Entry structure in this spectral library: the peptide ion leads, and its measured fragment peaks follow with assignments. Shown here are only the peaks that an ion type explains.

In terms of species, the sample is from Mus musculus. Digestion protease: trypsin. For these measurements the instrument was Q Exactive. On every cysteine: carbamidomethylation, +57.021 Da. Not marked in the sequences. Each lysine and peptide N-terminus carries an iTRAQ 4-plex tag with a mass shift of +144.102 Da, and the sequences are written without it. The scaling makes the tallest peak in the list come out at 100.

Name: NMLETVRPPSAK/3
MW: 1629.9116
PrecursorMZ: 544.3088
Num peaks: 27
112.087 6 imm R-NH3
145.109 53 cleaved tag
259.152 23 b1
273.672 6 y4(2+)
291.215 100 y1
322.199 16 y5(2+)
362.200 5 a2
362.252 32 y2
390.193 17 b2
449.285 13 y3
494.773 12 b7(2+)
500.306 25 y8(2+)
503.277 15 b3
538.310 5 p-H2O(3+)
546.338 31 y4
564.829 23 y9(2+)
621.371 31 y10(2+)
632.319 16 b4
643.391 73 y5
686.891 34 y11(2+)
715.358 12 b5-H2O
733.368 8 b5
782.466 10 y6-NH3
898.568 6 y7
999.607 13 y8
1128.651 17 y9
1241.734 11 y10
Confidence: very strong, 99%

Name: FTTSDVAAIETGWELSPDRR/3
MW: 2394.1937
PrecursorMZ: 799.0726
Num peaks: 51
112.087 7 imm R-NH3
120.081 18 imm F
145.109 57 cleaved tag
158.092 11 y1-NH3
159.091 33 imm W
166.114 49 y2(2+)
171.112 8 internal VA
175.119 83 y1
185.092 7 internal SP
203.102 6 internal TT
213.087 7 internal PD
242.149 8 internal VAA
243.133 7 internal IE
264.182 12 a1
286.103 11 internal TSD-H2O
292.178 26 b1
302.134 7 internal SDV
304.113 10 internal TSD
313.209 15 y2-H2O
314.193 20 y2-NH3
315.669 7 y5(2+)
331.220 54 y2
372.211 7 y6(2+)
393.225 8 b2
405.160 10 internal TTSD
526.273 14 y4-NH3
581.304 6 b4
608.806 19 y10(2+)
613.304 18 y5-NH3
630.332 6 y5
678.321 9 b5-H2O
696.332 100 b5
725.405 6 y6-H2O
726.395 12 y6-NH3
743.415 6 y6
765.391 10 y13(2+)
793.395 6 p-NH3(3+)
795.401 47 b6
800.906 8 y14(2+)
801.407 9 y14(2+) isotope
850.441 40 y15(2+)
855.432 12 y7-NH3
866.437 54 b7
937.475 36 b8
951.473 11 y17(2+)
1052.521 15 y19(2+)
1098.533 13 y9-NH3
1199.583 9 y10-NH3
1327.636 7 y11-H2O
1328.614 13 y11-NH3
1583.773 7 y14-NH3
Confidence: very strong, 99%